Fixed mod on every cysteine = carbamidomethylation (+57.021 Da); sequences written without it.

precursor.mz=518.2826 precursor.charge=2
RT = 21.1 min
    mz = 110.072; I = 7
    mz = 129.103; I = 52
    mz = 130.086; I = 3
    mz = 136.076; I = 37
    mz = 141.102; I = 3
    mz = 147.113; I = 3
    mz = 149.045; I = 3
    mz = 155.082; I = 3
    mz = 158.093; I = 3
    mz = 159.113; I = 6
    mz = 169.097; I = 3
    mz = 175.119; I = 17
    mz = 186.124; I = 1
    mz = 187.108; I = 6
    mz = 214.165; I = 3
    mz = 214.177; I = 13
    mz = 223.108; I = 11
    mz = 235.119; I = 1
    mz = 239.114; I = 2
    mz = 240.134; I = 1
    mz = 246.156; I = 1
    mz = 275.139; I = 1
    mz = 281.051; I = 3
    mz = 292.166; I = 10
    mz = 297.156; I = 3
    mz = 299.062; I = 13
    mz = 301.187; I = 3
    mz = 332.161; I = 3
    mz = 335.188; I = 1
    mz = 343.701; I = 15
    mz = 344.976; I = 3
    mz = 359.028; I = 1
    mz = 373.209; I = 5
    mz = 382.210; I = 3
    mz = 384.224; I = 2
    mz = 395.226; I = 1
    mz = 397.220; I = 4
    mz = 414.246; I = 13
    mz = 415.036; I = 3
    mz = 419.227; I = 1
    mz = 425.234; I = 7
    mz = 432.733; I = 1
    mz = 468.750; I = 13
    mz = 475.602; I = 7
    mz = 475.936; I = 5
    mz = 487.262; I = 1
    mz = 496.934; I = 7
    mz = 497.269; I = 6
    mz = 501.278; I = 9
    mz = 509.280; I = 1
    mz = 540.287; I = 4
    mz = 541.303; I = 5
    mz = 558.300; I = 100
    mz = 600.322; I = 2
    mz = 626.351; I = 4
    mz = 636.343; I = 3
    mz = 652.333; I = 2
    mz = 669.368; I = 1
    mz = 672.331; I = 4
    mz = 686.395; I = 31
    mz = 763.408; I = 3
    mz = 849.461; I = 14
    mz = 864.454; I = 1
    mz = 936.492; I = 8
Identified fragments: 175.12 y1 +R | 246.16 y2 +A | 414.25 y4 +PA | 501.28 y5 +S | 558.30 y6 +G | 686.40 y7 +K | 343.70 y7^2 | 849.46 y8 +Y | 425.23 y8^2 | 936.49 y9 +S | 468.75 y9^2 | 187.11 b2 +VS | 158.09 y1-17 | 397.22 y4-17 | 540.29 y6-18 | 669.37 y7-17 | 335.19 y7-17^2 | 169.10 b2-18 | 332.16 b3-18 | 159.11 a2 | 509.28 p-18^2 | 186.12 internal KG | 240.13 internal PAA | 292.17 internal YK | 136.08 imm Y
Putative peptide: VSYKGSPAAR
P(correct): 99%
Chemical formula: C45H74N14O14
Calculated mass: 1034.5509 Da
Intensity explained: 61%
Backbone bonds with an ion: 8 of 9
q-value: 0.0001
Measured neutral mass: 1034.551 Da

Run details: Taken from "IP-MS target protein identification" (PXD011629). Recorded for this sample: material: SDS-PAGE gel band of immunoprecipitate; treatment: immunoprecipitation with monoclonal antibody; extract: antibody pull-down, in-gel digest. enzyme=trypsin. For these spectra the fragmentation method was HCD.